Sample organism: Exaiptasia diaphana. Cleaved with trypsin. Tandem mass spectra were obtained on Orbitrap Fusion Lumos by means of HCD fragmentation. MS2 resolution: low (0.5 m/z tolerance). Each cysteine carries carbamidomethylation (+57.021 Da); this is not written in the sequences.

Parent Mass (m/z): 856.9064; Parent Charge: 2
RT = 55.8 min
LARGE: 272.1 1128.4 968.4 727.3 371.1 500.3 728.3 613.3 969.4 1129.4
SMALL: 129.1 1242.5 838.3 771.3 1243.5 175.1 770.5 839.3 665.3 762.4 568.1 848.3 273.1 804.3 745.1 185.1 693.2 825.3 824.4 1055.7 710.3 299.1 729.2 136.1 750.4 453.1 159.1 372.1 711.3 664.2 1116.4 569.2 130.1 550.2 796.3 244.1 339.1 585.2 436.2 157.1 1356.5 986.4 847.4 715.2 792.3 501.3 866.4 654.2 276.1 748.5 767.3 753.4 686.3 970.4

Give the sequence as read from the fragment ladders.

Since the precursor at m/z 856.9064 has charge 2+, its neutral mass is 1711.798 Da.

y ladder (C-terminus first), start = water + proton (19.018):
y1 175.1: +156.1 = R
y2 272.1: +97.0 = P
y3 371.1: +99.0 = V
y4 500.3: +129.2 = E
y5 613.3: +113.0 = L/I
y6 727.3: +114.0 = N
y8 968.4: +241.1 = maybe K/Q + L/I; order not shown
y9 1128.4: +160.0 = C(+57.02)
y10 1242.5: +114.1 = N
y11 1356.5: +114.0 = N
The gap from the last y ion to the whole peptide (MH+) is 356.3, which corresponds to a gap, not read here

b series from the N-terminal end, starting value H+ (1.007):
b? 585.2: +584.2 = a gap, not read here
b? 745.1: +159.9 = C(+57.02)
b? 986.4: +241.3 = maybe K/Q + L/I; order not shown

What the steps support is {356.3}NNC{241.3}NLEVPR; they leave the rest open. L = Leu or Ile.

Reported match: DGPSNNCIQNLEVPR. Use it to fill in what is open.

- DGPS: calculated 356.133, observed 356.3
- IQ: calculated 241.143, observed 241.3
The peptide's calculated mass is 1711.795 Da.

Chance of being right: 99%
Fragment matches: y1 +R (175.1); y2 +P (272.1); y3 +V (371.1); y4 +E (500.3); y5 +L (613.3); y6 +N (727.3); y8 +IQ (968.4); y9 +C (1128.4); y10 +N (1242.5); y11 +N (1356.5); b6 (585.2); b7 +C (745.1); b9 +IQ (986.4); y1-H2O (157.1); y6-NH3 (710.3); y7-NH3 (838.3); b5-H2O (453.1); b6-NH3 (568.1); y3 M+1 (372.1); y4 M+1 (501.3); y8 M+1 (969.4); y9 M+1 (1129.4); y10 M+1 (1243.5)